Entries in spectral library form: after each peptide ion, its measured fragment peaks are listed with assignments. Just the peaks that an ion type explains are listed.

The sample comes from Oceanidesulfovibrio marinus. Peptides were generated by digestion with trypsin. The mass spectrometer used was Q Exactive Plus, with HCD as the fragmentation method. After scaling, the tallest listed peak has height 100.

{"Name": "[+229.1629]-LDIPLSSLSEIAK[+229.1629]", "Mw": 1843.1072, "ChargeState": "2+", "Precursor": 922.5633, "mzs": [458.2808, 571.3652, 230.1702, 1273.7661, 447.3130, 376.2758, 1386.8492, 343.2538, 560.3958, 543.3699, 315.2591, 1063.6202, 776.4715, 913.5506, 326.1715, 976.5834, 781.5017, 1468.8411, 668.4189], "intensities": [100, 61, 56, 39, 19, 18, 11, 11, 11, 7, 7, 7, 7, 6, 5, 5, 5, 5, 5], "ann": ["b2", "b3", "intact tag", "y10", "y2", "y1", "y11", "b1", "y3", "a3", "a1", "y8", "y5", "precursor-H2O 2+", "int. DIP", "y7", "b5", "b12", "b4"]}
Match probability: 0.99